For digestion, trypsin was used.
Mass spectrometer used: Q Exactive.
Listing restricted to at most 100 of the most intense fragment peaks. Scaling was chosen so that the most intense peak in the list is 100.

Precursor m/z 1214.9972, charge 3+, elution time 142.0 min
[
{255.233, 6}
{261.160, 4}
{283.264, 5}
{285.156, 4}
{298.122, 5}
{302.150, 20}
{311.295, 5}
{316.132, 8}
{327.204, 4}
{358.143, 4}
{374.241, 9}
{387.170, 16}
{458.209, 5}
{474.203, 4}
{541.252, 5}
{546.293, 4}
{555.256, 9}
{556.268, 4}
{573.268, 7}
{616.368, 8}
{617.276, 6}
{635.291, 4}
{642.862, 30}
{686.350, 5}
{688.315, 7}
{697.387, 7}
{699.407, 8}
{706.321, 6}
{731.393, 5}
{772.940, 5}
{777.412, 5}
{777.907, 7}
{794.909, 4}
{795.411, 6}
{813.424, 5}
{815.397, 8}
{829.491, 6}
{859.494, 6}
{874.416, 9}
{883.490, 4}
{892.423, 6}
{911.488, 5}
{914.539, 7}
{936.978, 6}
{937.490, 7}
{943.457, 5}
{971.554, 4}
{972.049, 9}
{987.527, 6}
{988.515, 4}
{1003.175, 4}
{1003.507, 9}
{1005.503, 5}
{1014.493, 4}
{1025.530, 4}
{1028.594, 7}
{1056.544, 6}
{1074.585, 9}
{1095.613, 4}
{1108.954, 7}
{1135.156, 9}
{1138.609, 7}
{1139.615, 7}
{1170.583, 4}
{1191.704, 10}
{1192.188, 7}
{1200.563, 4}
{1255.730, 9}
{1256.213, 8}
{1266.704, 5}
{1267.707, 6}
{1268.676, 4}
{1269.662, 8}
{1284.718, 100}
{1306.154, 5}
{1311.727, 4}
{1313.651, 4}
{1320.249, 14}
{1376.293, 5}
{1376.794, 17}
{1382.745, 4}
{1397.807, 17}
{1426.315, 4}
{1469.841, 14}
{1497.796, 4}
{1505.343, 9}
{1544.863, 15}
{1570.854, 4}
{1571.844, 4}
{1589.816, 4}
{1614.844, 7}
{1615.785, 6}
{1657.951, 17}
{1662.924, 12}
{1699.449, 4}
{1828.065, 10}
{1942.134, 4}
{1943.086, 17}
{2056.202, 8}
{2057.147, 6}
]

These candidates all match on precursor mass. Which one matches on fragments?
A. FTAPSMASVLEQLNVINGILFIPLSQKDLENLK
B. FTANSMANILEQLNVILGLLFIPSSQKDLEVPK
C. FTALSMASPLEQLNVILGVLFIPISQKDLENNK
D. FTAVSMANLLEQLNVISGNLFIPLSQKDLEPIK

The answer is FTAPSMASVLEQLNVINGILFIPLSQKDLENLK, option A.

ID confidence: 99%
Annotated peaks: y(3)+ = 374.241, y(5)+ = 616.368, y(6)+ = 731.393, y(7)+ = 859.494, y(9)+ = 1074.585, y(11)+ = 1284.718, y(11)++ = 642.862, y(12)+ = 1397.807, y(12)++ = 699.407, y(13)+ = 1544.863, y(13)++ = 772.940, y(14)+ = 1657.951, y(14)++ = 829.491, y(16)+ = 1828.065, y(16)++ = 914.539, y(17)+ = 1942.134, y(17)++ = 971.554, y(24)++ = 1376.293, b(6)+ = 635.291, b(7)+ = 706.321, b(9)+ = 892.423, b(10)+ = 1005.503, b(29)++ = 1570.854, y(11)-H2O+ = 1266.704, y(11)-NH3+ = 1267.707, b(3)-H2O+ = 302.150, b(6)-H2O+ = 617.276, b(7)-H2O+ = 688.315, b(9)-H2O+ = 874.416, int LF = 261.160, int ING = 285.156, int PSM-H2O = 298.122, int PSM = 316.132, int LNV = 327.204, int APSM = 387.170, int PSMAS = 474.203, int PSMASV = 573.268, y(17)++ iso1 = 972.049